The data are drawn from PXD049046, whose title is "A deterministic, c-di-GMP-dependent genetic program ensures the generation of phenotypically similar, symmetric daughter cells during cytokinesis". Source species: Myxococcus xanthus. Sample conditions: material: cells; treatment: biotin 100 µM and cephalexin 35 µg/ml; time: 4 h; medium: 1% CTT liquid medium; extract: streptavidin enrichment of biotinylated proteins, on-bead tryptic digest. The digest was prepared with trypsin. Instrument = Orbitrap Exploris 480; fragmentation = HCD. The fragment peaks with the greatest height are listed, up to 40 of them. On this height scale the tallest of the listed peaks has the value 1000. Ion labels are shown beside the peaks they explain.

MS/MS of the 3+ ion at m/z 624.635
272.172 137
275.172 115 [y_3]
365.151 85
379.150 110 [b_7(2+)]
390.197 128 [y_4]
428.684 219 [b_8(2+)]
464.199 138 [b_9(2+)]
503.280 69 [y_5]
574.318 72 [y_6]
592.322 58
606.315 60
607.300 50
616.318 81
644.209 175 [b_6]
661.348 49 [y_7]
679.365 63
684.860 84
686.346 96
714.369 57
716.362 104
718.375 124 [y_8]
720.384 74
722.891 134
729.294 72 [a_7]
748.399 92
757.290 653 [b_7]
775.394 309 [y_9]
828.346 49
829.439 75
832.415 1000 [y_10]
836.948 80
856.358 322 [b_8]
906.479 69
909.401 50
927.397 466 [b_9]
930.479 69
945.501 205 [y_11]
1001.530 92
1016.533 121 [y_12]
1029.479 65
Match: SHSC[Carbamidomethyl]DGIVALGGGSALDAGK (confidence 0.99)
Calculated monoisotopic mass: 1870.8843 Da; Share of listed intensity explained: 72%; Cleavages seen: 12 of 19; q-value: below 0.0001; Precursor neutral mass: 1870.883 Da; Order taken from the database: S1-G6, A18-K20